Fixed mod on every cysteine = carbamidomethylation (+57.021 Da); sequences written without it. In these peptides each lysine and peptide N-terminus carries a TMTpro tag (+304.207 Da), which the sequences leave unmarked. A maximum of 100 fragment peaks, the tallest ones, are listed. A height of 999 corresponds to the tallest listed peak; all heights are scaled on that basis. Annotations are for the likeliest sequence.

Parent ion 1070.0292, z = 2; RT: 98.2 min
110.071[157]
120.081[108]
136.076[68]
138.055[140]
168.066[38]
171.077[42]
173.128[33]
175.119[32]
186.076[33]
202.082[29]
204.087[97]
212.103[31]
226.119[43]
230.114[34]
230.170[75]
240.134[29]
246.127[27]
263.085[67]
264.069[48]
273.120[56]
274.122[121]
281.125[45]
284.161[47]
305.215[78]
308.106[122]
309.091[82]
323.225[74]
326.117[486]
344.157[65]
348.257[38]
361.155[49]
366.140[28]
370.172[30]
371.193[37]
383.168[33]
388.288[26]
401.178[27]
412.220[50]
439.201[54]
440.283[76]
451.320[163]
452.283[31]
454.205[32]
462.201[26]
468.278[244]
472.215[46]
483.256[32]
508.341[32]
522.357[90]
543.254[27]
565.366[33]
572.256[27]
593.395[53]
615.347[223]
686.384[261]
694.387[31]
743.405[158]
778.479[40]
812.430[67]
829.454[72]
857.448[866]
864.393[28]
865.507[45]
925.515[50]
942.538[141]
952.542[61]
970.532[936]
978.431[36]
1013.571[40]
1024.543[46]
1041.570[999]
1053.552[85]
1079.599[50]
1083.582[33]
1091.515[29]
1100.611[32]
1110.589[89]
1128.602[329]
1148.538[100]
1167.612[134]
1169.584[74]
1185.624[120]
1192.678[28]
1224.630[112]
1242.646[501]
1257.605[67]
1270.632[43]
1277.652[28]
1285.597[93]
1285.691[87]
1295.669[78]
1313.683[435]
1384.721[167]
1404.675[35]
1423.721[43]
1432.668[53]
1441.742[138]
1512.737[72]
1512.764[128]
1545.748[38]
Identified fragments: 326.12 y2, 439.20 y3, 468.28 b1, 615.35 b2, 686.38 b3, 743.41 b4, 857.45 b5, 970.53 b6, 1041.57 b7, 1128.60 b8, 1185.62 b9, 1242.65 b10, 1313.68 b11, 1384.72 b12, 1441.74 b13, 308.11 y2-H2O, 1024.54 b7-NH3, 1110.59 b8-H2O, 1167.61 b9-H2O, 1224.63 b10-H2O, 1295.67 b11-H2O, 1423.72 b13-H2O, 440.28 a1, 829.45 a5, 942.54 a6, 1013.57 a7, 1100.61 a8, 1285.69 a11, 202.08 internal SGG, 212.10 internal GAT-H2O, 230.11 internal GAT, 246.13 internal LC-CO, 273.12 internal ASGG, 274.12 internal LC, 361.16 internal SLC, 462.20 internal TSLC, 120.08 Imm-F, 136.08 Imm-Y, 305.22 whole tag
Best hit: YFAGNLASGGAAGATSLCF
Match confidence: 0.99
Modified residues: only the fixed ones
Chemical formula: C89[13C]7H144N22[15N]2O29S
Calculated monoisotopic mass: 2138.0427 Da
Precursor error: +0.5 ppm
Cleavages seen: 15 of 18
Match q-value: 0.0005

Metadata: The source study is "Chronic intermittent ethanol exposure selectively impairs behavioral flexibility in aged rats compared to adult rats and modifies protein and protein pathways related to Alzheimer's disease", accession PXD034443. The sample analysed here came from Rattus norvegicus. Conditions of this sample: material: hippocampus; time: young adult (8 weeks old at start); tmt mix: ethanol gavage and water gavage rats; fraction: 11. Protease: trypsin. The mass spectrometer was Q Exactive HF.